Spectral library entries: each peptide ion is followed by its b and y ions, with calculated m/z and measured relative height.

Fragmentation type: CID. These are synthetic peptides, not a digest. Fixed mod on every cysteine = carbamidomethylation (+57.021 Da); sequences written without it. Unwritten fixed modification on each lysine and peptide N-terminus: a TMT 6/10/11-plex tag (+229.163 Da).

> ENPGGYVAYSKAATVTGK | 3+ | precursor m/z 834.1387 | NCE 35
359.213;0.160 "b1"
376.276;0.080 "y1"
433.297;0.170 "y2"
473.256;0.270 "b2"
534.345;0.370 "y3"
570.308;0.020 "b3"
617.400;0.100 "y8^2"
627.330;0.050 "b4"
633.413;0.210 "y4"
660.916;0.210 "y9^2"
684.351;0.090 "b5"
734.461;0.310 "y5"
742.448;0.270 "y10^2"
777.966;0.230 "y11^2"
805.498;0.300 "y6"
812.940;0.440 "b11^2"
847.415;0.140 "b6"
848.459;0.400 "b12^2"
876.535;0.260 "y7"
883.978;0.440 "b13^2"
909.032;0.080 "y13^2"
934.501;0.420 "b14^2"
937.543;0.150 "y14^2"
946.483;0.130 "b7"
966.054;0.130 "y15^2"
984.036;0.360 "b15^2"
1014.580;1.000 "y16^2"
1017.520;0.150 "b8"
1034.559;0.190 "b16^2"
1063.070;0.090 "b17^2"
1071.602;0.470 "y17^2"
1180.584;0.080 "b9"
1233.793;0.040 "y8"
1267.616;0.040 "b10"
1320.825;0.080 "y9"
1483.888;0.030 "y10"
1554.926;0.050 "y11"
1653.994;0.020 "y12"
1874.079;0.020 "y14"

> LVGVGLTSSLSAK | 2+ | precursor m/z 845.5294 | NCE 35
343.254;0.450 "b1"
376.276;0.230 "y1"
442.323;0.400 "b2"
447.313;0.170 "y2"
499.344;0.560 "b3"
534.345;0.330 "y3"
598.413;0.510 "b4"
647.429;0.170 "y4"
655.434;0.400 "b5"
674.406;0.020 "y12^2"
734.461;0.220 "y5"
768.518;0.470 "b6"
821.493;0.410 "y6"
869.566;0.190 "b7"
922.541;0.600 "y7"
956.598;0.080 "b8"
1035.625;0.210 "y8"
1043.630;0.090 "b9"
1092.646;1.000 "y9"
1156.714;0.090 "b10"
1191.715;0.180 "y10"
1243.746;0.120 "b11"
1248.736;0.740 "y11"
1314.783;0.050 "b12"
1347.804;0.410 "y12"

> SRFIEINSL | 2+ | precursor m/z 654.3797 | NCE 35
219.134;0.040 "y2"
317.202;0.020 "b1"
333.177;0.030 "y3"
367.232;0.040 "b4^2"
431.753;0.520 "b5^2"
446.261;0.020 "y4"
473.303;0.050 "b2"
488.295;0.130 "b6^2"
545.316;1.000 "b7^2"
575.304;0.480 "y5"
588.832;0.740 "b8^2"
620.372;0.020 "b3"
688.388;0.010 "y6"
733.456;0.080 "b4"
835.456;0.010 "y7"
862.498;0.210 "b5"
975.582;0.180 "b6"
991.557;0.010 "y8"
1089.625;0.150 "b7"
1176.657;0.010 "b8"

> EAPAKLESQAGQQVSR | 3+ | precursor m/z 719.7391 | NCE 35
262.151;0.017 "y2"
359.213;0.259 "b1"
361.219;0.034 "y3"
430.250;0.259 "b2"
478.302;0.293 "b5^2"
480.746;0.034 "y9^2"
489.278;0.052 "y4"
527.303;0.017 "b3"
534.845;0.293 "b6^2"
598.340;0.138 "b4"
599.366;1.000 "b7^2"
601.810;0.017 "y11^2"
617.337;0.052 "y5"
642.882;0.207 "b8^2"
674.358;0.224 "y6"
706.911;0.466 "b9^2"
742.430;0.328 "b10^2"
745.395;0.190 "y7"
770.940;0.172 "b11^2"
780.439;0.086 "y12^2"
815.957;0.034 "y13^2"
834.970;0.276 "b12^2"
864.484;0.896 "y14^2"
873.454;0.121 "y8"
898.999;0.500 "b13^2"
900.002;0.741 "y15^2"
948.533;0.172 "b14^2"
955.598;0.086 "b5"
960.486;0.552 "y9"
992.049;0.414 "b15^2"
1068.682;0.017 "b6"
1089.528;0.190 "y10"
1197.724;0.034 "b7"
1202.612;0.138 "y11"

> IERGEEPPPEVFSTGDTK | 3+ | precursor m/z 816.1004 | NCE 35
314.703;0.030 "b3^2"
343.254;0.050 "b1"
375.713;0.020 "y5^2"
376.276;0.130 "y1"
407.735;0.170 "b5^2"
419.229;0.010 "y6^2"
472.297;0.470 "b2"
477.323;0.760 "y2"
492.764;0.020 "y7^2"
520.782;0.170 "b7^2"
542.298;0.010 "y8^2"
569.309;0.270 "b8^2"
592.350;0.150 "y3"
617.835;0.050 "b9^2"
628.398;0.030 "b3"
649.372;0.500 "y4"
655.346;0.050 "y10^2"
682.356;0.600 "b10^2"
685.419;0.050 "b4"
703.872;0.180 "y11^2"
731.891;0.890 "b11^2"
750.419;0.400 "y5"
752.398;0.700 "y12^2"
805.425;0.650 "b12^2"
837.452;0.490 "y6"
848.941;0.400 "b13^2"
881.441;0.150 "y14^2"
899.465;0.200 "b14^2"
909.952;0.020 "y15^2"
927.975;0.130 "b15^2"
943.505;0.750 "b6"
984.520;0.430 "y7"
985.489;1.000 "b16^2"
988.002;0.060 "y16^2"
1036.013;0.040 "b17^2"
1040.557;0.080 "b7"
1052.523;0.020 "y17^2"
1083.588;0.170 "y8"
1137.610;0.050 "b8"
1212.631;0.040 "y9"
1309.684;0.140 "y10"
1363.706;0.080 "b10"
1406.736;0.040 "y11"
1462.774;0.070 "b11"
1503.789;0.210 "y12"
1609.842;0.020 "b12"
1632.832;0.010 "y13"

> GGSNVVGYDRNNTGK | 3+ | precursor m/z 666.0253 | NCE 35
287.192;0.016 "b1"
344.213;0.016 "b2"
376.276;0.079 "y1"
431.245;0.032 "b3"
433.297;0.190 "y2"
459.770;1.000 "y6^2"
517.283;0.032 "y7^2"
534.345;0.143 "y3"
545.288;0.175 "b4"
598.815;0.048 "y8^2"
617.823;0.270 "b10^2"
627.325;0.143 "y9^2"
644.357;0.683 "b5"
648.388;0.190 "y4"
674.844;0.063 "b11^2"
676.860;0.095 "y10^2"
726.394;0.079 "y11^2"
731.865;0.063 "b12^2"
743.425;0.238 "b6"
762.431;0.175 "y5"
782.389;0.048 "b13^2"
783.415;0.063 "y12^2"
800.446;0.111 "b7"
810.900;0.048 "b14^2"
826.931;0.048 "y13^2"
855.442;0.079 "y14^2"
918.532;0.048 "y6"
963.510;0.048 "b8"
1078.537;0.349 "b9"
1253.644;0.016 "y9"

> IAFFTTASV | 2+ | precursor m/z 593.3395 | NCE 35
205.118;0.300 "y2"
377.203;0.100 "y4"
478.251;0.150 "y5"
561.360;0.250 "b3"
625.319;0.050 "y6"
708.428;0.150 "b4"
809.476;0.200 "b5"
910.524;0.200 "b6"
981.561;1.000 "b7"

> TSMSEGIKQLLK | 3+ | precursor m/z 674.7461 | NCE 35
331.218;0.080 "b1"
376.276;0.410 "y1"
418.250;0.080 "b2"
489.360;0.450 "y2"
544.384;0.440 "y5^2"
549.290;0.110 "b3"
600.926;0.060 "y6^2"
602.444;0.300 "y3"
629.437;1.000 "y7^2"
636.322;0.080 "b4"
646.868;0.590 "b8^2"
693.958;0.080 "y8^2"
710.897;0.650 "b9^2"
730.502;0.260 "y4"
737.474;0.390 "y9^2"
765.365;0.350 "b5"
767.439;0.700 "b10^2"
802.994;0.160 "y10^2"
822.386;0.130 "b6"
823.981;0.380 "b11^2"
846.510;0.350 "y11^2"
935.471;0.270 "b7"
1087.760;0.050 "y5"
1257.866;0.010 "y7"
1292.728;0.010 "b8"
1473.940;0.010 "y9"
1533.871;0.010 "b10"
1692.013;0.010 "y11"

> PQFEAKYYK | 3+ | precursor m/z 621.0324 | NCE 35
188.642;0.030 "y1^2"
376.276;0.320 "y1"
455.282;0.190 "b2"
530.334;0.180 "y4^2"
539.339;0.410 "y2"
565.852;1.000 "y5^2"
580.347;0.710 "b6^2"
602.350;0.300 "b3"
630.374;0.220 "y6^2"
661.879;0.390 "b7^2"
702.402;0.380 "y3"
703.908;0.590 "y7^2"
731.393;0.590 "b4"
743.411;0.370 "b8^2"
767.937;0.160 "y8^2"
802.430;0.110 "b5"
1059.660;0.020 "y4"
1130.697;0.040 "y5"
1159.688;0.010 "b6"
1259.740;0.030 "y6"
1322.751;0.020 "b7"
1406.808;0.020 "y7"

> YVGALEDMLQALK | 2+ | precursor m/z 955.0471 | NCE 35
376.276;0.360 "y1"
393.234;0.380 "b1"
489.360;0.290 "y2"
492.302;0.330 "b2"
549.323;0.250 "b3"
560.397;0.360 "y3"
620.361;0.430 "b4"
688.456;0.290 "y4"
733.445;0.360 "b5"
758.934;0.020 "y12^2"
801.540;0.260 "y5"
862.487;0.410 "b6"
932.580;1.000 "y6"
977.514;0.980 "b7"
1047.607;0.390 "y7"
1108.555;0.320 "b8"
1176.650;0.390 "y8"
1221.639;0.330 "b9"
1289.734;0.320 "y9"
1349.697;0.350 "b10"
1360.771;0.150 "y10"
1417.792;0.610 "y11"
1420.734;0.340 "b11"
1516.861;0.390 "y12"
1533.818;0.340 "b12"

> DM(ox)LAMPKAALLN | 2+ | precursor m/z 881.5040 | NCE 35
345.197;0.238 "b1"
492.233;0.048 "b2"
605.317;0.095 "b3"
631.356;0.143 "b7^2"
666.875;0.143 "b8^2"
676.354;0.143 "b4"
702.393;0.524 "b9^2"
758.935;0.857 "b10^2"
807.394;0.381 "b5"
815.477;1.000 "b11^2"
955.614;0.476 "y7"
1086.654;0.143 "y8"
1157.691;0.095 "y9"
1417.811;0.048 "y11"